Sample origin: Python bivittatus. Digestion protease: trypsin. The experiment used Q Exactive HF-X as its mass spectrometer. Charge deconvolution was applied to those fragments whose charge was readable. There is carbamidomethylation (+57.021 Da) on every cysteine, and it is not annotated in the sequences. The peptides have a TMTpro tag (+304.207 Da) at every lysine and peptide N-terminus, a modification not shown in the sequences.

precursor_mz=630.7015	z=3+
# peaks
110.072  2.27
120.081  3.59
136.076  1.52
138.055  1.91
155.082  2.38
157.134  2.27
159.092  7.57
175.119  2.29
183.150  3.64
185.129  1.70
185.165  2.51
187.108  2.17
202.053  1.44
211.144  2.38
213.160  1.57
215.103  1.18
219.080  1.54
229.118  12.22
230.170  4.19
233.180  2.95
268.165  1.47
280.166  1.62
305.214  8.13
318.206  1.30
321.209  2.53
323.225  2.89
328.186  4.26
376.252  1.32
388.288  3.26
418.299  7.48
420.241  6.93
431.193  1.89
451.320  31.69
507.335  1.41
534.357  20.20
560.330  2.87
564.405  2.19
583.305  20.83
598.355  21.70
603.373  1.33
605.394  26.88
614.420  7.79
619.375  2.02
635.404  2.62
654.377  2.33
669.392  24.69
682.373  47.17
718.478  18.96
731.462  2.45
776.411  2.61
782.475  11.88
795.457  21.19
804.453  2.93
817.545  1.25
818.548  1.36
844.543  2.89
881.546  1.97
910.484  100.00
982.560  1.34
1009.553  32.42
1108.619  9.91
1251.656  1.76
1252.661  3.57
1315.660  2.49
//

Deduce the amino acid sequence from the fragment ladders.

Precursor: m/z 630.7015; charge: 3+; neutral mass: 1889.083 Da.

In the y series, reading runs from the C-terminus and begins at water plus a proton (19.018):
y1 451.320: +432.302 = K(+304.21)
y2 598.355: +147.035 = M(+15.99)
y3 669.392: +71.037 = A
y4 782.475: +113.083 = L/I
y5 881.546: +99.071 = V
Intact peptide (MH+) less the final y ion: 1008.54 = an open gap

Start at 1.007 (a proton) and follow the b series from the N-terminus:
b1 420.241: +419.234 = D with the terminal +304.21
b2 583.305: +163.064 = Y
b3 682.373: +99.068 = V
b4 795.457: +113.084 = L/I
b5 910.484: +115.027 = D
b6 1009.553: +99.069 = V
b7 1108.619: +99.066 = V

Peptide match DYVLDVVLAM[Oxidation]K; calc. mass 1889.083 Da. The mass differences alone cannot distinguish L from I.

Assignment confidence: near certain
Ion assignments: 136.076 imm. Y; 157.134 internal LA-CO; 185.129 internal LA; 185.165 internal VL-CO; 187.108 internal DV-CO; 213.160 internal VL; 215.103 internal DV; 219.080 internal AM[Oxidation]; 229.118 internal LD; 305.214 whole tag; 328.186 internal VLD; 420.241 b1; 451.320 y1; 534.357 y2-CH4SO; 583.305 b2; 598.355 y2; 605.394 y3-CH4SO; 654.377 a3; 669.392 y3; 682.373 b3; 718.478 y4-CH4SO; 782.475 y4; 795.457 b4; 817.545 y5-CH4SO; 881.546 y5; 910.484 b5; 1009.553 b6; 1108.619 b7